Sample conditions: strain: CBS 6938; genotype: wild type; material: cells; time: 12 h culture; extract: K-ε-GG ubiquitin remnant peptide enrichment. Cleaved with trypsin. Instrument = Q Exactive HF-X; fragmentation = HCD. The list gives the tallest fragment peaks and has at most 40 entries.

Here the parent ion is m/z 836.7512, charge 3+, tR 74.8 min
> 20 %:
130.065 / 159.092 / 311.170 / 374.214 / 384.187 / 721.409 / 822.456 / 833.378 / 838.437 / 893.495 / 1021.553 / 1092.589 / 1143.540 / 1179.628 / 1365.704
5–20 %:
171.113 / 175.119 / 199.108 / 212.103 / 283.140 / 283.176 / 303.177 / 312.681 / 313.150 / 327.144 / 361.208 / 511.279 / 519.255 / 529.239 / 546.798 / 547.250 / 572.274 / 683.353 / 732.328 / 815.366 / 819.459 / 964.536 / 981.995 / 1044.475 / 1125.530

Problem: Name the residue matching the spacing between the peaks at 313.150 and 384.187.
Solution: That is a gap of 71.037, so it matches alanine (A) (residue mass 71.037).

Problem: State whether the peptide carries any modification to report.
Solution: Modifications to report: none.

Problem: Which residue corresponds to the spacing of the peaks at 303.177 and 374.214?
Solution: The gap comes to 71.037. The residue that fits is alanine (A), residue mass 71.037.

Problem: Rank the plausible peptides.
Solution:
  TPNAYGGATPGGVWSAGAATPHLAGAR (95%)

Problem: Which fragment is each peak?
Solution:
immonium W 159.092
a2 171.113
y1 175.119
b2 199.108
internal PN 212.103
internal PNA 283.140
y3 303.177
internal PGGV 311.170
y6++ 312.681
b3 313.150
y7++ 361.208
y4 374.214
b4 384.187
y11++ 511.279
a5 519.255
b5-H2O 529.239
y12++ 546.798
b5 547.250
y14++ 683.353
y7 721.409
b8 732.328
b9-H2O 815.366
y8 822.456
b9 833.378
y18++ 838.437
y9 893.495
y10 964.536
y11 1021.553
b12 1044.475
y12 1092.589
b13-H2O 1125.530
b13 1143.540
y13 1179.628
y14 1365.704

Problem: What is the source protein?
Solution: Transcription elongation factor SPT5 (A0A0F7SS46), residues 847 to 873.

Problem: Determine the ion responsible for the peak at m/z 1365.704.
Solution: Identity of m/z 1365.704: y14 - the last 14 residues (WSAGAATPHLAGAR), charge 1+.

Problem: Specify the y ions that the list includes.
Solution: y1, y3, y4, y6, y7, y8, y9, y10, y11, y12, y13, y14 and y18.

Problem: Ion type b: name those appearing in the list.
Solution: b2, b3, b4, b5, b8, b9, b12 and b13.